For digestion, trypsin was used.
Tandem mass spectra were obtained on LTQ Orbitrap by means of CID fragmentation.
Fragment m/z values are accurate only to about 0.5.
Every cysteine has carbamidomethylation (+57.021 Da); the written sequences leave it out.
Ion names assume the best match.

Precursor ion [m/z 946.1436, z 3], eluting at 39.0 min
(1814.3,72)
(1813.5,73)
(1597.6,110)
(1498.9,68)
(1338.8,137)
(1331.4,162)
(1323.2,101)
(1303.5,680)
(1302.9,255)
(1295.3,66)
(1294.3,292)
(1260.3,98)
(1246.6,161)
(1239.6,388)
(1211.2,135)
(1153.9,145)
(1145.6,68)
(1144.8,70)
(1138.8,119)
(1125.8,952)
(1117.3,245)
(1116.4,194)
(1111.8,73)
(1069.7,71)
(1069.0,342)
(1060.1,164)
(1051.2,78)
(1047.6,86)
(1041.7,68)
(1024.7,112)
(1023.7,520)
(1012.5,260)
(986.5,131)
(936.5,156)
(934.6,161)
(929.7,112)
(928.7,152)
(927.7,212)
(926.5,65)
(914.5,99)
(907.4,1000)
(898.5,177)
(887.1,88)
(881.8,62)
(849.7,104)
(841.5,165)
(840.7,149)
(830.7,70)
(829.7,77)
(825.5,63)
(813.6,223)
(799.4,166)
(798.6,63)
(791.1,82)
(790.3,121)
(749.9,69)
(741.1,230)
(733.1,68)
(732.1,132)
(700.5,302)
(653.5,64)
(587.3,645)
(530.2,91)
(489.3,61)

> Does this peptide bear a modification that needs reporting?
No, none to report.

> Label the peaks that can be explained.
530.2 [y_5] | 587.3 [y_6 +G] | 813.6 [y_8 +LI] | 1023.7 [y_10 +PI] | 1138.8 [y_11 +D] | 1239.6 [y_12 +T] | 1338.8 [y_13 +V] | 1260.3 [y_25++] | 840.7 [y_25+++] | 1498.9 [b_15] | 749.9 [b_15++] | 1597.6 [b_16 +V] | 799.4 [b_16++] | 907.4 [b_18++ +TD] | 1012.5 [b_20++ +PI] | 1069.0 [b_21++ +L] | 1125.8 [b_22++ +I] | 1211.2 [b_24++ +GN] | 1246.6 [b_25++ +A] | 1303.5 [b_26++ +I] | 825.5 [y_16-H2O++] | 936.5 [b_10-H2O] | 741.1 [b_15-H2O++] | 790.3 [b_16-H2O++] | 898.5 [b_18-H2O++] | 1060.1 [b_21-H2O++] | 1294.3 [b_26-H2O++] | 700.5 [y_7 or b_14++] | 1024.7 [y_10 M+1]

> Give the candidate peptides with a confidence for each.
{"TTDGHGTLNGNTDDVVTDPILIGNAIGR": 0.99}

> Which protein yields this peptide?
Cellulosome-anchoring protein (ancA_4, A0A136WF80, Anaerotignum neopropionicum), residues 1075 to 1102.

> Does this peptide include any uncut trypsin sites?
Zero missed sites.

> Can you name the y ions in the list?
y5, y6, y8, y10, y11, y12, y13 and y25.